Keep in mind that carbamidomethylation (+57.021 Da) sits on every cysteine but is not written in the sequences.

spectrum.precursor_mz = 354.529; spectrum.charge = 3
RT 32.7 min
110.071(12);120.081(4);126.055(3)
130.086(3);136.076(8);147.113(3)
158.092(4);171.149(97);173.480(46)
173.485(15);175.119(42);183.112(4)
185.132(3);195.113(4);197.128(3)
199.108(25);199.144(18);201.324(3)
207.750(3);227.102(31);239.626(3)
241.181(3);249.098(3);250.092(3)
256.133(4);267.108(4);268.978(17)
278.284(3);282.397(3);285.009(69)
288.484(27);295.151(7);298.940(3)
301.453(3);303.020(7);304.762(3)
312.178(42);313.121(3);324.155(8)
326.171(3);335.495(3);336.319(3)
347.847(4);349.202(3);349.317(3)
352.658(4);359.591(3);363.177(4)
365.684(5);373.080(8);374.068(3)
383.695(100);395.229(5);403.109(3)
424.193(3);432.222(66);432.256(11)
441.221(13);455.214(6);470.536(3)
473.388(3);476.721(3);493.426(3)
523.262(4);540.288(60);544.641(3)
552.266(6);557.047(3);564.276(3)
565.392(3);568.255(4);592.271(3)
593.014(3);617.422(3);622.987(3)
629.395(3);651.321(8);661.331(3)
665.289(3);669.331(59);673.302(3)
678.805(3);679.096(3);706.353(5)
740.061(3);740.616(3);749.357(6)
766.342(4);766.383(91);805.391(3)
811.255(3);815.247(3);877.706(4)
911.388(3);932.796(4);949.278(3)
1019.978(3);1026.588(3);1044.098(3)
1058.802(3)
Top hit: VVPPEVEHR
Confidence: firm, 99%
Modifications: none
Formula: C47H76N14O14
Calculated monoisotopic mass: 1060.5665 Da
Explained intensity: 67%
Bonds covered: 7 of 8
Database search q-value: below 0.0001
Source protein: 1-deoxy-D-xylulose-5-phosphate reductoisomerase (CHLRE_12g546050v5, A0A2K3D6J2)
Position in protein: 44-52
Neutral mass: 1060.565 Da
Annotated peaks: y1 at 175.12, y2 at 312.18, y3 at 441.22, y4 at 540.29, y5 at 669.33, y6 at 766.38, y6++ at 383.70, y6+++ at 256.13, y7++ at 432.22, y7+++ at 288.48, b2 at 199.14, y1-NH3 at 158.09, y2-NH3 at 295.15, y3-NH3 at 424.19, y4-NH3 at 523.26, y5-H2O at 651.32, y6-NH3 at 749.36, a2 at 171.15, internal PP at 195.11, internal VP at 197.13, internal PE-CO at 199.11, internal PE at 227.10, internal EH-H2O at 249.10, internal EH at 267.11, internal PPE at 324.16, internal PEV at 326.17, internal PEVE at 455.21, internal PPEVE at 552.27, internal PEVEH at 592.27, imm. H at 110.07

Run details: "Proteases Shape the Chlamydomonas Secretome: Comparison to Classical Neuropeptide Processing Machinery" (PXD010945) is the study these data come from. Species: Chlamydomonas reinhardtii. Experimental condition: material: soluble secretome of mating gametes; extract: SDS-PAGE gel slice, tryptic digest. Proteins were proteolysed with trypsin. The peptide ions were fragmented by HCD; the mass spectrometer was Orbitrap Fusion.